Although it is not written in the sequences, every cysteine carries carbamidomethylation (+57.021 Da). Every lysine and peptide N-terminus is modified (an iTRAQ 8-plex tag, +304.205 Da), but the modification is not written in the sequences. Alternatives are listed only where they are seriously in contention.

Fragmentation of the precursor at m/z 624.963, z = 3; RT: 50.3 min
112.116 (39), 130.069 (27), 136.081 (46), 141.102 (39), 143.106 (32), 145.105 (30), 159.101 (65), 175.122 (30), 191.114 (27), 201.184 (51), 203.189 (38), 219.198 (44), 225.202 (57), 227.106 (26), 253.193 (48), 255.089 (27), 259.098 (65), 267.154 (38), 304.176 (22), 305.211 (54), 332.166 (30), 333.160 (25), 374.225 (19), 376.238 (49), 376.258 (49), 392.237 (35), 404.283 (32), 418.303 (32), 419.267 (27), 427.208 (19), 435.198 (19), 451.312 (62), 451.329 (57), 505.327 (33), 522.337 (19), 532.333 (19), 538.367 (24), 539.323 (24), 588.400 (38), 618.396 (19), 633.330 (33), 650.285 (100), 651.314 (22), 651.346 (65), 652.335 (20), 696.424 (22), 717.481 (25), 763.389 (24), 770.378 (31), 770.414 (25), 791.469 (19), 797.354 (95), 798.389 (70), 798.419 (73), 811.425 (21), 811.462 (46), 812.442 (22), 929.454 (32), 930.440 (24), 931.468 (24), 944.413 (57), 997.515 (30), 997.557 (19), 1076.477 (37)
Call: AMSGFMFFSQMER
Confidence: secure, 99%
Mods: only the fixed ones
From protein: FACT complex subunit SSRP1 (Ahy_B10g105445, A0A444X808)
Location: 560-572
Species: Arachis hypogaea
Observed mass: 1871.867 Da
Order taken from the database: A1-G4, S9-Q10, M11-E12
Identified fragments:
175.122,y1
305.211,tag ion
435.198,y3
633.330,b4-H2O
650.285,y5
651.346,b4
770.414,a5
797.354,y6
798.419,b5
929.454,b6
944.413,y7

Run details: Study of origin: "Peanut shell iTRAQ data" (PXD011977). Origin (species): Arachis hypogaea. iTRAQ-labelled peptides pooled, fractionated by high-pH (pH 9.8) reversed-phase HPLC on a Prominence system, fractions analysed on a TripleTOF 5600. Digested with trypsin. Measurements were performed with TripleTOF 5600 as the instrument.